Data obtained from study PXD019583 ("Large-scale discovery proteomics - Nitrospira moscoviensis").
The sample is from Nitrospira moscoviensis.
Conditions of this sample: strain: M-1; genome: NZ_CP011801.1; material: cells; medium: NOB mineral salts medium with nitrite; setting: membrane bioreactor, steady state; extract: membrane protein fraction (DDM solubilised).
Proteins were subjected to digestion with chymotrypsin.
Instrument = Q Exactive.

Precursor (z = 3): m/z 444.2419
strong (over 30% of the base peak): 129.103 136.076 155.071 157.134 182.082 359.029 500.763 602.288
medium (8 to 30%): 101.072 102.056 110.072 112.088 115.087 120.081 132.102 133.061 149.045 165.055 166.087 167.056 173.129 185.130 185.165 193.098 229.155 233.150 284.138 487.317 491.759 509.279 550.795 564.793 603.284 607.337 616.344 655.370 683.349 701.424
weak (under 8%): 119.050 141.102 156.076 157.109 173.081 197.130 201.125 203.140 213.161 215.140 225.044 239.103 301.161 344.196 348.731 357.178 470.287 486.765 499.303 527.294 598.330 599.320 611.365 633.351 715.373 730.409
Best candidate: SGRVSDLERQLA (90%)
Modified residues: none | Theoretical neutral mass: 1329.7001 Da | Precursor mass error: +2.8 ppm | Explained intensity: 24% | Bond coverage: 5 of 11 | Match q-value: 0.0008 | Protein: Putative Outer membrane protein, OmpA/MotB family (NITMOv2_0198, A0A0K2G6R5) | Location: 79-90 | Neutral mass: 1329.704 Da | Specificity: one end was not made by the enzyme | Order not shown by the fragments: S1-R3, V4-D6, E8-R9, L11-A12
Peak annotations: b6 (602.288), b9^2 (500.763), b10^2 (564.793), y5 (616.344), imm(E) (102.056), y2-H2O (185.130), b9-H2O^2 (491.759), imm(Q) (101.072), imm(R-NH3) (112.088), b3-NH3 (284.138), b3 (301.161), b7 (715.373), y5-NH3 (599.320), y5-H2O (598.330), y2 (203.140)